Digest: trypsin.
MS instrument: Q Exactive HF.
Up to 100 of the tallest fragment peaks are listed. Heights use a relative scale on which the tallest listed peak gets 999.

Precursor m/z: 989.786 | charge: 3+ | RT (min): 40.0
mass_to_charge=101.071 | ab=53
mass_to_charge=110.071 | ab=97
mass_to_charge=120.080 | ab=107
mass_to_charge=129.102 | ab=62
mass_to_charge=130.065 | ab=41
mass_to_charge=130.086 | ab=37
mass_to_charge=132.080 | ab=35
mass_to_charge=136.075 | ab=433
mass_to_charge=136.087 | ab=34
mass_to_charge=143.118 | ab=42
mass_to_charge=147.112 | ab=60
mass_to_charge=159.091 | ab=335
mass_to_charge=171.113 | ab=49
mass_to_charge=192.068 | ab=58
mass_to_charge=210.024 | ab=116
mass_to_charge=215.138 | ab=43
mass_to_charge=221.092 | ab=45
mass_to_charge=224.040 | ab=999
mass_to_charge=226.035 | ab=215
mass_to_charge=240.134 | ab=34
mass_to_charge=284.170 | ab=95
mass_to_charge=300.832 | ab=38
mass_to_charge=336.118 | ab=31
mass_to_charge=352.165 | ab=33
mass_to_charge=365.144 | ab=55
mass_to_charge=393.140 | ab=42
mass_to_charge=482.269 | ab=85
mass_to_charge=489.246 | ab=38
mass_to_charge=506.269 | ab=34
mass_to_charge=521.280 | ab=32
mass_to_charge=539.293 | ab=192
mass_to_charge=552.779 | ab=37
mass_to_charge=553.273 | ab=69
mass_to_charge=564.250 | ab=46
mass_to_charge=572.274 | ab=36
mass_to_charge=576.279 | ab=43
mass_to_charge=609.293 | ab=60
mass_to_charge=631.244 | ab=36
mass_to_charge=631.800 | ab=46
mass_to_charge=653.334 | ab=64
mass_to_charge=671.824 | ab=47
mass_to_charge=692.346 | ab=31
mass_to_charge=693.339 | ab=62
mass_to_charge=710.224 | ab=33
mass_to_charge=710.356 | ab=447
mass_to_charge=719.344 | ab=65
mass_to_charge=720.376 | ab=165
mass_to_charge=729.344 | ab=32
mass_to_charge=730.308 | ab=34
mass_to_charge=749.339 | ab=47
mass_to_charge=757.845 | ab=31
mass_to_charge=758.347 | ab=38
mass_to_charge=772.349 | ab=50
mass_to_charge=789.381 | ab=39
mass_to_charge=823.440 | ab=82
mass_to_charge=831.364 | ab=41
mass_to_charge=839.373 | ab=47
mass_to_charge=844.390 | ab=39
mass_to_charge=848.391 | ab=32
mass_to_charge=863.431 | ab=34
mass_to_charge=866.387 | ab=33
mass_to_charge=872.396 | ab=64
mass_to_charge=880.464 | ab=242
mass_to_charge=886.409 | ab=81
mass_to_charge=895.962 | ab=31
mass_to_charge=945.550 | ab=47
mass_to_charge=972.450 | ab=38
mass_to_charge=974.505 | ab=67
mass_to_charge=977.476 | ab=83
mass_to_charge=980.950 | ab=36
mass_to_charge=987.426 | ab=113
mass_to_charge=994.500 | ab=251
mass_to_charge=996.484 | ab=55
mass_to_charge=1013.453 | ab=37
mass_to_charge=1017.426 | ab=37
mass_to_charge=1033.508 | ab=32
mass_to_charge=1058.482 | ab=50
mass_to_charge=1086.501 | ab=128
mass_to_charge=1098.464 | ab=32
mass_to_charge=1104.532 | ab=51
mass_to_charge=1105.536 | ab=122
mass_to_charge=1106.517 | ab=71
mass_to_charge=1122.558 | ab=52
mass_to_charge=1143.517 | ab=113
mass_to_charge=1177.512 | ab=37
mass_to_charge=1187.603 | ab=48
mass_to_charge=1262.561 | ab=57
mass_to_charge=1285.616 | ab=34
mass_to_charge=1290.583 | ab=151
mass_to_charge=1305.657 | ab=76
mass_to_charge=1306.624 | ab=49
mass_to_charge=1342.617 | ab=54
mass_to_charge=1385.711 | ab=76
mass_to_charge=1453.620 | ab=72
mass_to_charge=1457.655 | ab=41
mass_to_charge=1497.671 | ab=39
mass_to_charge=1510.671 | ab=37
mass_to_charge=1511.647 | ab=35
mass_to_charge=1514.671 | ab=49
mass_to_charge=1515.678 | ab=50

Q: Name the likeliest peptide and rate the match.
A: LGWSQYHDVGFYGN(+0.98)GYQNGIGNGPTHK
Estimated confidence: very strong
Other possibilities: n/a

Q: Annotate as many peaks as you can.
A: y7 710.356, immonium Y 136.075, immonium W 159.091, y10 994.500, y9 880.464, y5 539.293, b11 1290.583, b9 1086.501, y11-NH3 1105.536, b8 987.426, b10 1143.517, immonium F 120.080, immonium H 110.071, y2 284.170, y4 482.269, y10-NH3 977.476, y8 823.440, y11-NH3++ 553.273, y6 653.334, b7 872.396, y1-H2O 129.102, y1 147.112, y23++ 1262.561, immonium Q 101.071, y11 1122.558, y15 isotope 1515.678, y15 1514.671, b2 171.113, y15-NH3++ 749.339, y16++ 839.373, y13++ 671.824, internal YG 221.092, internal YGN(+0.98)G 393.140, a2 143.118, y14 1457.655, y15-NH3 1497.671, y15++ isotope 758.347, y10-NH3++ 489.246, y1-NH3 130.086, b13 1510.671, y11-H2O++ 552.779, b5 572.274, y12 1285.616, y9-NH3 863.431, y14++ 729.344, y5-H2O 521.280, y7-H2O 692.346, y15++ 757.845, internal YGN(+0.98) 336.118